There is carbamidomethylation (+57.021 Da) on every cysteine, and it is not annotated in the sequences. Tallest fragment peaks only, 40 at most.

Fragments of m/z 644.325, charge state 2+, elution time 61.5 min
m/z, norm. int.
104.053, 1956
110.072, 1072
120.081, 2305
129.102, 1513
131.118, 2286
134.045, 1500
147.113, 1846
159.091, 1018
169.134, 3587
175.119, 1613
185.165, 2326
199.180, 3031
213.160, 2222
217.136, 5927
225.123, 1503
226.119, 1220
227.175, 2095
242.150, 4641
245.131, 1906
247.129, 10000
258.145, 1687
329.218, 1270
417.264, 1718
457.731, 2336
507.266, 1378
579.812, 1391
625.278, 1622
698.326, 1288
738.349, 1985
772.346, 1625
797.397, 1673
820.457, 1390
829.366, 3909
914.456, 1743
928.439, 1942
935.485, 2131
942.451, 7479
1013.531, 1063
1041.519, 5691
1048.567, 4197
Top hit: IMDQHFGLVLD
Confidence in the match: 99%
Intensity explained: 52%
Source protein: SHSP domain-containing protein (PSYICH_LOCUS12577, A0A9P0D5B1)
Taxon: Psylliodes chrysocephalus
Cleavage: one end was not made by the enzyme
Order not shown by the fragments: I1-M2, D3-H5
Peak annotations:
247.129 → y2
942.451 → b8
217.136 → a2
1041.519 → b9
829.366 → b7
185.165 → int(LV-28)
120.081 → F immonium
213.160 → int(LV)
104.053 → M immonium
245.131 → b2
914.456 → a8
772.346 → b6
625.278 → b5
134.045 → y1
110.072 → H immonium
1013.531 → a9

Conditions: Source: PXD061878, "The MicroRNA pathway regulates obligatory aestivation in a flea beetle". The sample is from Psylliodes chrysocephalus. Recorded for this sample: material: whole body, adult females (pool of 4). Enzyme: trypsin. Setup: Q Exactive, HCD.